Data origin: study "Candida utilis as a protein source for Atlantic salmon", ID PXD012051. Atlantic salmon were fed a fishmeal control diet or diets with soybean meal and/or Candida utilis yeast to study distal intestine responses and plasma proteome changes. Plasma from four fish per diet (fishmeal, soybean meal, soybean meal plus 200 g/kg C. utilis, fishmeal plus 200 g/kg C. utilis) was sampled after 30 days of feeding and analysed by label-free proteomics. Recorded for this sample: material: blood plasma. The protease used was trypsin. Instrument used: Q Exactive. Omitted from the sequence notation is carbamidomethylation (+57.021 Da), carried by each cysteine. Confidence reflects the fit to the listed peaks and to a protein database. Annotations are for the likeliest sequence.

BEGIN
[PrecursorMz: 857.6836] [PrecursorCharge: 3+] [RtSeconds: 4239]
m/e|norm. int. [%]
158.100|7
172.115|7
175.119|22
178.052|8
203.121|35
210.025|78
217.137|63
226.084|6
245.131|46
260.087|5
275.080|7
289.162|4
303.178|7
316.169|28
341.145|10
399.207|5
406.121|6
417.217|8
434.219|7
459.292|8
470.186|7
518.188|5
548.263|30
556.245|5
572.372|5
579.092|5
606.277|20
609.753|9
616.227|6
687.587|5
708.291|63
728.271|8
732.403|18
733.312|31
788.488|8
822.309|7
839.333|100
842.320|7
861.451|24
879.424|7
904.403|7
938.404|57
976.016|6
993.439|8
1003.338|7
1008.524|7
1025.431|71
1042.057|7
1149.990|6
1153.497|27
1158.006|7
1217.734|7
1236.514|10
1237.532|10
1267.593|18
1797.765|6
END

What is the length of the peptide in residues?
21 residues.

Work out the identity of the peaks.
y1	175.119
y2	303.178
y3	434.219
y4	548.263
y5	708.291
y6	839.333
y7	938.404
y8	1025.431
y9	1153.497
b2	245.131
b3	316.169
b4	417.217
y6-NH3	822.309
b4-H2O	399.207
a2	217.137
internal NC	275.080
internal PEN	341.145
internal MCN	406.121
internal PENE	470.186
internal PENEEE	728.271

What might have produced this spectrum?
{"MIATPENEEENCQSVMCNMQR": "99%"}

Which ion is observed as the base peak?
Peak m/z 839.333 -> y6: the last 6 residues (MCNMQR), charge 1+.

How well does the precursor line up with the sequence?
The calculated m/z is 857.6849, so the error is -1.5 ppm.